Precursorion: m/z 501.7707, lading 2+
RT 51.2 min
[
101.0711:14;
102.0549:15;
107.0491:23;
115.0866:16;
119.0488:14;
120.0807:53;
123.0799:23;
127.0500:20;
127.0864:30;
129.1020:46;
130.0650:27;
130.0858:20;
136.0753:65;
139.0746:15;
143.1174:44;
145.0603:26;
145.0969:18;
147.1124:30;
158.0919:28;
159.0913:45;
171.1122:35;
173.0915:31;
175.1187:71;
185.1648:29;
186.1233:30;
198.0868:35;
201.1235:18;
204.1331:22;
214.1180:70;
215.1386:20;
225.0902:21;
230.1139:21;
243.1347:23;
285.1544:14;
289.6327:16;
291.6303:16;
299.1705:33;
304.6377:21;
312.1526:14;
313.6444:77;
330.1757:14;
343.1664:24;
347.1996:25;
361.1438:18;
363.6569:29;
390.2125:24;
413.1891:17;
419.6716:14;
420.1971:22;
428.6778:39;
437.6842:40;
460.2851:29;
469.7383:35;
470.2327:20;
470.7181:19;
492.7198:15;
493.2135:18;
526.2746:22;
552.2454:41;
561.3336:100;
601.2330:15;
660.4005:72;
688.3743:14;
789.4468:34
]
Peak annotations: {"129.1020": "y1-H2O", "159.0913": "immonium W", "198.0868": "b2-H2O", "147.1124": "y1", "186.1233": "y2-H2O", "145.0603": "b1", "390.2125": "y3", "204.1331": "y2", "130.0858": "y1-NH3", "688.3743": "y6"}
Candidate: [Carbamyl]-TAVNALWGK
Est. probability: 40%
Precursor neutral mass: 1001.527 Da

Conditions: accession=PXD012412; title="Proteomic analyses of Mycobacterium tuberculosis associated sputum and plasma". Species listed for the study: Mycobacterium tuberculosis and Homo sapiens. Sample details: material: blood plasma; extract: FASP tryptic digest. Protease: trypsin. Instrument: Q Exactive, HCD.